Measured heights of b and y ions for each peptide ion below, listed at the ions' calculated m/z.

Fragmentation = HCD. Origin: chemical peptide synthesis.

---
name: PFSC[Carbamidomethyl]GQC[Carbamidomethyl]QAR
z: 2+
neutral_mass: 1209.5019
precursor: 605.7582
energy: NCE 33
moz: [175.119, 245.128, 246.156, 332.160, 374.215, 440.182, 534.245, 557.232, 662.304, 719.325, 879.356, 966.388, 1113.456]
i: [16, 22, 4, 18, 4, 5, 9, 1, 7, 30, 30, 100, 39]
ion: ["y1", "b2", "y2", "b3", "y3", "y7 2+", "y4", "y9 2+", "y5", "y6", "y7", "y8", "y9"]

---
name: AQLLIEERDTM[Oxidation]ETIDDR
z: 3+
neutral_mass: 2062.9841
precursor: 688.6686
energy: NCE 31
moz: [175.119, 200.103, 290.146, 313.187, 405.173, 426.271, 518.257, 619.305, 634.283, 698.804, 748.347, 763.325, 819.867, 876.409, 932.951, 996.430]
i: [19, 100, 50, 49, 4, 10, 4, 8, 5, 14, 5, 36, 71, 61, 76, 1]
ion: ["y1", "b2", "y2", "b3", "y3", "b4", "y4", "y5", "y10 2+", "y11 2+", "y6", "y12 2+", "y13 2+", "y14 2+", "y15 2+", "y8"]

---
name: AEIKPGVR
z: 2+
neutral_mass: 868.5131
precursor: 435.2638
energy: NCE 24
moz: [175.119, 201.087, 278.682, 314.171, 331.209, 335.224, 399.745, 428.262, 442.266, 556.357, 669.441, 695.409]
i: [5, 29, 7, 6, 2, 37, 7, 100, 1, 30, 24, 2]
ion: ["y1", "b2", "y5 2+", "b3", "y3", "y6 2+", "y7 2+", "y4", "b4", "y5", "y6", "b7"]

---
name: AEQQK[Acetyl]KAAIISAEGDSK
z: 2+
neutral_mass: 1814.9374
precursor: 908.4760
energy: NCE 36
moz: [147.113, 201.087, 234.145, 329.146, 406.193, 457.204, 535.236, 606.273, 627.310, 693.305, 806.389, 826.442, 897.479, 919.473, 990.510, 1010.563, 1061.547, 1189.642]
i: [9, 13, 100, 38, 38, 18, 14, 17, 27, 51, 45, 18, 14, 11, 18, 14, 50, 45]
ion: ["y1", "b2", "y2", "b3", "y4", "b4", "y5", "y6", "b5", "y7", "y8", "b7", "b8", "y9", "y10", "b9", "y11", "y12"]

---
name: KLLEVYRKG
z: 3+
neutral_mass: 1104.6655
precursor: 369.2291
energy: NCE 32
moz: [204.134, 242.186, 262.153, 311.687, 355.270, 360.235, 376.208, 432.751, 484.313, 489.293, 523.299, 622.367, 751.410, 864.494]
i: [15, 6, 14, 26, 12, 30, 14, 32, 7, 13, 100, 67, 90, 23]
ion: ["y2", "b2", "y4 2+", "y5 2+", "b3", "y3", "y6 2+", "y7 2+", "b4", "y8 2+", "y4", "y5", "y6", "y7"]

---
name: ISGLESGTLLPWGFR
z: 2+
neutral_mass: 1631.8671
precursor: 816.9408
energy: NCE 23
moz: [175.119, 201.123, 258.145, 322.187, 371.229, 379.209, 500.271, 565.288, 587.304, 644.325, 662.341, 688.372, 716.883, 745.373, 760.399, 775.425, 858.457, 888.509, 971.541, 989.557, 1046.578, 1133.610, 1254.673, 1262.653, 1432.758]
i: [2, 2, 6, 2, 8, 6, 13, 3, 4, 3, 100, 2, 5, 8, 5, 31, 21, 14, 33, 10, 19, 26, 2, 17, 2]
ion: ["y1", "b2", "b3", "y2", "b4", "y3", "b5", "y4", "b6", "b7", "y5", "y12 2+", "y13 2+", "b8", "y14 2+", "y6", "b9", "y7", "b10", "y8", "y9", "y10", "b12", "y11", "y13"]

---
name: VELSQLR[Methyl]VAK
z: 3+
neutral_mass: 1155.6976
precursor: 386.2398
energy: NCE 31
moz: [147.113, 218.150, 229.118, 317.218, 364.742, 408.259, 464.801, 487.335, 529.322, 600.419, 728.478, 815.510, 840.494, 928.594]
i: [23, 12, 33, 5, 10, 55, 34, 18, 13, 41, 39, 100, 1, 2]
ion: ["y1", "y2", "b2", "y3", "y6 2+", "y7 2+", "y8 2+", "y4", "y9 2+", "y5", "y6", "y7", "b7", "y8"]

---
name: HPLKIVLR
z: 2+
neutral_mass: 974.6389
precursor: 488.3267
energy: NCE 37
moz: [175.119, 235.119, 288.203, 314.729, 371.271, 387.271, 419.797, 500.355, 628.450, 741.535, 838.587]
i: [40, 51, 4, 4, 3, 11, 24, 35, 87, 59, 100]
ion: ["y1", "b2", "y2", "y5 2+", "y6 2+", "y3", "y7 2+", "y4", "y5", "y6", "y7"]

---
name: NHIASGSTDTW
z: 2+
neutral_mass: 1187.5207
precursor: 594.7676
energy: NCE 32
moz: [205.097, 252.109, 306.145, 334.162, 365.193, 421.172, 436.230, 442.199, 492.723, 523.262, 580.284, 667.316, 768.363, 883.390, 984.438]
i: [93, 100, 51, 1, 92, 1, 41, 1, 6, 17, 18, 20, 7, 54, 23]
ion: ["y1", "b2", "y2", "b7 2+", "b3", "y3", "b4", "b9 2+", "b10 2+", "b5", "b6", "b7", "b8", "b9", "b10"]